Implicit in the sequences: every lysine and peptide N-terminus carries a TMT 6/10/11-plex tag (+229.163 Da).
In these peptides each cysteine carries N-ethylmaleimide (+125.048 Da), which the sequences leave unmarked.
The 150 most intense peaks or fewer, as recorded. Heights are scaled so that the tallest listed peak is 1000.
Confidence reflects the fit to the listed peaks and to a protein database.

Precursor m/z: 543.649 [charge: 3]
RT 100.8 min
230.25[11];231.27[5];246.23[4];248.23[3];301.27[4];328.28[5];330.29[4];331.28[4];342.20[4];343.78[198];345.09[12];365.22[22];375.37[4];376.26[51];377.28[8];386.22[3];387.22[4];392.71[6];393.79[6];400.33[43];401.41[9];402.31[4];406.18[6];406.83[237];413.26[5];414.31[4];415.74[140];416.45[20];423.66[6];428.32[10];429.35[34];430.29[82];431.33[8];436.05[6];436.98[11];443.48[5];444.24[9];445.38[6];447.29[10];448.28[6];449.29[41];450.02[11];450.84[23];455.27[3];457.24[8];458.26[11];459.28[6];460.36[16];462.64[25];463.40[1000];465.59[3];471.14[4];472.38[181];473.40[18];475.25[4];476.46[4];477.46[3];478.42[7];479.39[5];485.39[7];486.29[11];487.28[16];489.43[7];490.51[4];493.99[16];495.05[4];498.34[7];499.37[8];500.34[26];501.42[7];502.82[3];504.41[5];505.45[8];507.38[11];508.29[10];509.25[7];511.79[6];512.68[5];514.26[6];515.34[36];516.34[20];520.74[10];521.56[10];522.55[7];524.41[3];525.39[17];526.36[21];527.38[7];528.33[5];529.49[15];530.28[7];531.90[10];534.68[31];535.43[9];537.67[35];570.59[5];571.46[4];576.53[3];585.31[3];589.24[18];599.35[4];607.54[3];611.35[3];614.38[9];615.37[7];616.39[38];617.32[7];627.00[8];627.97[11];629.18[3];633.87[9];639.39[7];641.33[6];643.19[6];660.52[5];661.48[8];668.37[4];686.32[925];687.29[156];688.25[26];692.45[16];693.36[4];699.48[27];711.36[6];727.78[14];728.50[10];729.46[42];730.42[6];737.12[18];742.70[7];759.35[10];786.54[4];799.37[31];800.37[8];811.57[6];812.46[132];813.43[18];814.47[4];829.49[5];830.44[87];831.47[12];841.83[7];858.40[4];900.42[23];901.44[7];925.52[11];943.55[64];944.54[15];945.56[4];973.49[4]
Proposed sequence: LAAMLTLPEDVAR
Match confidence: high, 99%
Other possibilities: none
Formula: C69[13C]4H126N17[15N]O21S
Monoisotopic mass: 1627.9170 Da
Bond coverage: 4 of 12
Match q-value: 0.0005
Protein match: [Pyruvate dehydrogenase [acetyl-transferring]]-phosphatase 2, mitochondrial (Pdp2, Q504M2)
Species: Mus musculus
Measured neutral mass: 1627.925 Da
Peak labels:
y(6)	686.32
y(6)++	343.78
y(7)	799.37
y(7)++	400.33
y(8)	900.42
y(8)++	450.84
b(4)	616.39
b(5)	729.46
b(6)	830.44
b(6)++	415.74
b(7)	943.55
b(7)++	472.38
b(6)-H2O	812.46
b(6)-H2O++	406.83
b(7)-H2O++	463.40
precursor-H2O+++	537.67
b(4) isotope	617.32
y(6) isotope	687.29
b(5) isotope	730.42
y(7) isotope	800.37
b(6)-H2O isotope	813.43
b(6) isotope	831.47
y(8) isotope	901.44
b(7) isotope	944.54

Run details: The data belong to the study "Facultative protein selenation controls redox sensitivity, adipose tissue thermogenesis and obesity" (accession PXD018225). Source organism: Mus musculus. Digestion protease: trypsin. Note that the data were acquired on LTQ Orbitrap Velos with CID fragmentation. Fragment masses are of low resolution, good to about 0.5 m/z.